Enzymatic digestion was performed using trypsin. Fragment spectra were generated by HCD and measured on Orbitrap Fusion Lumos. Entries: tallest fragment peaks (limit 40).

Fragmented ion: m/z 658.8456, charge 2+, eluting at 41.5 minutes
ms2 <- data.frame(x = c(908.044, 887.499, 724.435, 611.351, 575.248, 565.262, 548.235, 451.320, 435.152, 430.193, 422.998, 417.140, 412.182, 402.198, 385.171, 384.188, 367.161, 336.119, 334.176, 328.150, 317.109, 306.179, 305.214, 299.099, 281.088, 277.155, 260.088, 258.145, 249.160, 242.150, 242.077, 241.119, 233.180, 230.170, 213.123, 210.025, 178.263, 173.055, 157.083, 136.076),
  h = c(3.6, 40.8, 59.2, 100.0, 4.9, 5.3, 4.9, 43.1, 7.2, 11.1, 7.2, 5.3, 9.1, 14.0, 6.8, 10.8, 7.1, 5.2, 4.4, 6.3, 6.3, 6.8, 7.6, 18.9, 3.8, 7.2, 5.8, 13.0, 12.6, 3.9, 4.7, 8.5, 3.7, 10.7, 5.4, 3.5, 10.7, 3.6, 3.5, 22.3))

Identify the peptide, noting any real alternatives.
GDSGLYLC(cam)K(tmtpro)
ID confidence: 0.99

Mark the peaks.
136.076 immonium Y
173.055 b2
242.077 b3-H2O
249.160 int(LY-CO)
258.145 int(SGL)
260.088 b3
277.155 int(LY)
299.099 b4-H2O
305.214 whole tag
317.109 b4
334.176 int(GLY)
402.198 a5
412.182 b5-H2O
430.193 b5
451.320 y1
575.248 b6-H2O
611.351 y2
724.435 y3
887.499 y4

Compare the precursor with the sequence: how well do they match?
0.0 ppm, based on a calculated m/z of 658.8456.